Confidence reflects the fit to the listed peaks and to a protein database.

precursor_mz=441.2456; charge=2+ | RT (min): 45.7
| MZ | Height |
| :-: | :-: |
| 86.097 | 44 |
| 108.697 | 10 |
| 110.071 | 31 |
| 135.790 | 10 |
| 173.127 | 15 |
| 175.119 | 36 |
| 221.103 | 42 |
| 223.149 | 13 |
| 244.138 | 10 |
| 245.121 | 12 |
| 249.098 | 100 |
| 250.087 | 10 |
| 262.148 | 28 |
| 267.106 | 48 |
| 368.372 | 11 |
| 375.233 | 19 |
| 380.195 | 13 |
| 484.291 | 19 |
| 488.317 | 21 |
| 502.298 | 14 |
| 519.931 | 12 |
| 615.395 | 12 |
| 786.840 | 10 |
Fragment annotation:
86.097 Imm-L/I
110.071 Imm-H
175.119 y1
249.098 b2-H2O
267.106 b2
380.195 b3
484.291 y4-H2O
502.298 y4
Rank 1: EHILDVR
Match confidence: 80%
Runners-up: none close
Neutral mass: 880.477 Da

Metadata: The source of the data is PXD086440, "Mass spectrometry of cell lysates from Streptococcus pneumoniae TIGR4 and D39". Species listed for the study: Streptococcus pneumoniae TIGR4 and Streptococcus pneumoniae D39. The protease here was trypsin. Spectra from Q Exactive HF, fragmentation method HCD.